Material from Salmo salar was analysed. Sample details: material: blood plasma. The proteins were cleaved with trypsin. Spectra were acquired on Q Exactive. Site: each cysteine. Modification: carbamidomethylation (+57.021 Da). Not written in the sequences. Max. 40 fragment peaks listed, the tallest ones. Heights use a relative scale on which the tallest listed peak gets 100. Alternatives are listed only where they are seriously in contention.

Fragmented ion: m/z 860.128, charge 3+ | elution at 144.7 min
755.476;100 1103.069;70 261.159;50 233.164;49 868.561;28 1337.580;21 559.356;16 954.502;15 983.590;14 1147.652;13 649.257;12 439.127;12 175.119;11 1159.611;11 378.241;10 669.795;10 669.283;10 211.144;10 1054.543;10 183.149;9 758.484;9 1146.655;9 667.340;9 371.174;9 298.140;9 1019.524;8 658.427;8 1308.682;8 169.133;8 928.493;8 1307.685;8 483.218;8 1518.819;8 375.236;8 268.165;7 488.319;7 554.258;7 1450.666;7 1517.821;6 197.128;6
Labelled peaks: 755.476 = y7, 1103.069 = y20++, 261.159 = b2, 233.164 = a2, 868.561 = y8, 559.356 = y5, 983.590 = y9, 1147.652 = y10 M+1, 439.127 = internal CYD, 175.119 = y1, 1159.611 = b11, 378.241 = y7++, 211.144 = internal LP, 1054.543 = y19++, 183.149 = internal LP-CO, 1146.655 = y10, 371.174 = internal PLC, 658.427 = y6, 169.133 = internal PV-CO, 375.236 = y3, 268.165 = internal PVA, 488.319 = y4, 197.128 = internal PV
What it could be:
1. FLLPAEGQALPLCYDIPVALSLR, carrying a sodium ion in place of a proton (+21.982 Da) at an undetermined site	90%
Neutral mass: 2577.362 Da